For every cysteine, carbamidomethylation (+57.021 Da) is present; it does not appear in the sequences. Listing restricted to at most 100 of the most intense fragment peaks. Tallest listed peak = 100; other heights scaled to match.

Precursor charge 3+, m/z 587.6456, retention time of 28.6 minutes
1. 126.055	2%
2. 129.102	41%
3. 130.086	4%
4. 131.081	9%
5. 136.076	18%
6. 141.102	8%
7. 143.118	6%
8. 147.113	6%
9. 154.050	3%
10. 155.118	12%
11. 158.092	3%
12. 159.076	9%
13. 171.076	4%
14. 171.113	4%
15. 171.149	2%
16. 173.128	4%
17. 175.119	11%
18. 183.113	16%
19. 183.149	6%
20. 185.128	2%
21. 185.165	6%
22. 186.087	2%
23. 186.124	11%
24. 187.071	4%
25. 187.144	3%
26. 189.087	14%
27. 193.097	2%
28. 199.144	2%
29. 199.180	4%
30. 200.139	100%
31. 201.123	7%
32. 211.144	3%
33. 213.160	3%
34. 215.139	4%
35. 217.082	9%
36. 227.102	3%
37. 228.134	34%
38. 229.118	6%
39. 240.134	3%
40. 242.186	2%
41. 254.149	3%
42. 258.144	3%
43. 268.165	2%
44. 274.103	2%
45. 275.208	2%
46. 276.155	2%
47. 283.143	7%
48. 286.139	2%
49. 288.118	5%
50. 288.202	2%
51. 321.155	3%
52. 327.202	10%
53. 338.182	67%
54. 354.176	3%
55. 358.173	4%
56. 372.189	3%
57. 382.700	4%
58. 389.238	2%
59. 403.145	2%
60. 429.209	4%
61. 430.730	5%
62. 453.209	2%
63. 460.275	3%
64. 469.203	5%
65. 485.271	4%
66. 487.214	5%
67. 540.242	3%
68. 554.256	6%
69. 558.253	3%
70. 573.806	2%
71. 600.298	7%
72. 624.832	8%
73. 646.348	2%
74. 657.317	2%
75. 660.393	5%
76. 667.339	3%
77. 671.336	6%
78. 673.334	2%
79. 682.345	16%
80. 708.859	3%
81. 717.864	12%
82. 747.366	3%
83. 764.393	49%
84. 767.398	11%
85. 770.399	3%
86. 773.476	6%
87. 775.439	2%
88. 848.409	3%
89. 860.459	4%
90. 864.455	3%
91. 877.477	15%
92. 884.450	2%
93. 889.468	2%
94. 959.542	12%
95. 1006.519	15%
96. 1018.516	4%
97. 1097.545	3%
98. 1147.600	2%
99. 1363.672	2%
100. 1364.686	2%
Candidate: DIVANGGKELPITDYR
Chance of being right: 99%
Modifications: none | Molecular formula: C77H125N21O26 | Monoisotopic mass: 1759.9105 Da | Precursor mass error: +2.6 ppm | Share of listed intensity explained: 30% | Bonds covered: 10 of 15 | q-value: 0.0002 | From protein: UDP-glucose 4-epimerase (capD, A0A173VRX2) | Species: Roseburia intestinalis | Precursor neutral mass: 1759.915 Da | Residues whose order the peaks leave open: D1-I2, V3-N5, G6-K8
Ions assigned: 136.076 immonium Y, 158.092 y1-NH3, 175.119 y1, 201.123 a2, 229.118 b2, 321.155 y2-NH3, 338.182 y2, 372.189 internal GGKE, 382.700 y6++, 430.730 y7-NH3++, 453.209 y3, 554.256 y4, 624.832 y11++, 646.348 b13-NH3++, 667.339 y5, 673.334 y12-NH3++, 708.859 y13-NH3++, 747.366 y6-NH3, 764.393 y6, 877.477 y7, 884.450 b9, 1006.519 y8

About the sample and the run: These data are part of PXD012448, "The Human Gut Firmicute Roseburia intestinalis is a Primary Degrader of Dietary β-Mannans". Sample source (organism): Roseburia intestinalis L1-82. Sample details: strain: L1-82; genome: PRJNA30005; medium: YCFA with 0.5% glucose; time: mid-exponential phase. Digestion protease: trypsin. The instrument in this experiment was Q Exactive; ions were fragmented by HCD.